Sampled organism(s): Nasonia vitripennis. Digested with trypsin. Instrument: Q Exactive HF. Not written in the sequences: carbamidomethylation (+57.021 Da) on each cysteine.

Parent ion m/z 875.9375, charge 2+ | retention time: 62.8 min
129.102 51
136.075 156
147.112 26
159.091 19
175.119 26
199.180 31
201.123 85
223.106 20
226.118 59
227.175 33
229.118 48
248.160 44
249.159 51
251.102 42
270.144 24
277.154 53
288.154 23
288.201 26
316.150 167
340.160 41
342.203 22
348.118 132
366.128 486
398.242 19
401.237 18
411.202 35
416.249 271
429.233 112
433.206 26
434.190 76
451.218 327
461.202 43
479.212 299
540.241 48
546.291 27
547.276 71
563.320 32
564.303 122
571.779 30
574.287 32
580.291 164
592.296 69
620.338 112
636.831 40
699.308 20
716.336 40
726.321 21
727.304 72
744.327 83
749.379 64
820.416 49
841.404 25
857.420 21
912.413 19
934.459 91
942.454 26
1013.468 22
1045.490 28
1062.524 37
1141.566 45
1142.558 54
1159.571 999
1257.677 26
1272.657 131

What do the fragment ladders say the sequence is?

The 2+ precursor ion, m/z 875.9375, has neutral mass 1749.860 Da.

Here is the y series, read from the C-terminus and starting from water plus a proton (19.018):
y1 147.112: +128.094 = K
y2 248.160: +101.048 = T
y4 416.249: +168.089 = a gap that may be A + P (this step gives no order)
y5 563.320: +147.071 = F
y6 620.338: +57.018 = G
y7 749.379: +129.041 = E
y8 820.416: +71.037 = A
y9 934.459: +114.043 = N
y10 1062.524: +128.065 = Q
y11 1159.571: +97.047 = P
y12 1272.657: +113.086 = L/I
Remainder from the last y ion to MH+: 478.21 = residues not identified by this step

Reading from the N-terminal end, the b series starts at a proton (1.007):
b2 251.102: +250.095 = a gap that may be S + Y (this step gives no order)
b3 366.128: +115.026 = D
b4 479.212: +113.084 = L/I
b5 592.296: +113.084 = L/I

These singly charged ions give only part of the sequence: [gap 250.095]DLLPQNAEGF[gap 168.089]TK. Any L could be I.

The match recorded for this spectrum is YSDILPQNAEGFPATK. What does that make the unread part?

250.095: YS, 250.095 by calculation
168.089: PA, 168.090 by calculation
The peptide's calculated mass is 1749.857 Da.

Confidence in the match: almost certain
Peaks accounted for: y1-H2O 129.102, immonium Y 136.075, y1 147.112, internal IL-CO 199.180, internal DI-CO 201.123, a2 223.106, internal PQ 226.118, internal IL 227.175, internal DI 229.118, y2 248.160, b2 251.102, internal PAT 270.144, internal SDI 316.150, internal PQN 340.160, internal DIL 342.203, b3-H2O 348.118, b3 366.128, y4-H2O 398.242, y4 416.249, internal SDIL 429.233, a4 451.218, b4-H2O 461.202, b4 479.212, internal PQNAE 540.241, y5-NH3 546.291, y5 563.320, a5 564.303, y11-NH3^2 571.779, b5-H2O 574.287, y11^2 580.291, b5 592.296, y6 620.338, y12^2 636.831, y7 749.379, y8 820.416, y9 934.459, y10-NH3 1045.490, y10 1062.524, y11-H2O 1141.566, y11 1159.571, y12 1272.657